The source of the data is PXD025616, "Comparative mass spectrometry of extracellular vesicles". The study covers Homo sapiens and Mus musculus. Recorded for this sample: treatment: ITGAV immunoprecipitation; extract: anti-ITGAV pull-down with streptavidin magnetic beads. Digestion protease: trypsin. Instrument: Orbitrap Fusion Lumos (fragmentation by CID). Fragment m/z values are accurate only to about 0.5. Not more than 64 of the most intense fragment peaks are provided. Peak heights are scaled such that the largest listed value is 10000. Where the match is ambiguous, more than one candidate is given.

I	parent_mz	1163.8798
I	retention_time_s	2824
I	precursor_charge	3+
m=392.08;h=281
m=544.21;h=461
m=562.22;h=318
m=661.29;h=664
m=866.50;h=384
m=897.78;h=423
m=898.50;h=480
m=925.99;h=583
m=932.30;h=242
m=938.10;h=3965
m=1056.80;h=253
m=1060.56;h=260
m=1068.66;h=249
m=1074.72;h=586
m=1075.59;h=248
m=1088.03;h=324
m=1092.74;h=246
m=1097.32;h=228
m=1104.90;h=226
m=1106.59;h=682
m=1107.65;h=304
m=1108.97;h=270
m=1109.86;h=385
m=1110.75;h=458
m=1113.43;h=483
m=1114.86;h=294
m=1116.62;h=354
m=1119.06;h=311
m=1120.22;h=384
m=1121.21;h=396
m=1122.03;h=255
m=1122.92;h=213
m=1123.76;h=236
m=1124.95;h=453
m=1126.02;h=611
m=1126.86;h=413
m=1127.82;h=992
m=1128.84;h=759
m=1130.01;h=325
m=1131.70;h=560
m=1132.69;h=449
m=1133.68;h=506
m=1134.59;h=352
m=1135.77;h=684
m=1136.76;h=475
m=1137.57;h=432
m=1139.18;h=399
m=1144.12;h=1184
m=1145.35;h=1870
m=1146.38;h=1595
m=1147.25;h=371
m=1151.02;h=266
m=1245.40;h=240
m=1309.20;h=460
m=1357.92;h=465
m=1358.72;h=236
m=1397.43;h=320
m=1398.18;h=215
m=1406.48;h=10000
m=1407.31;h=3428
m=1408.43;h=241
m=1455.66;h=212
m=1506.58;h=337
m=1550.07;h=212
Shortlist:
  (ac)-ADYSTVPPPSSGSAGGGGGGGGGGGVNDAFKDALQRAR, 30%
Observed mass: 3488.618 Da
What each peak is:
392.08 → b3+
562.22 → b5-H2O+
661.29 → b6-H2O+
938.10 → y32+++
1145.35 → y26++
1309.20 → y30++
1357.92 → y31++
1406.48 → y32++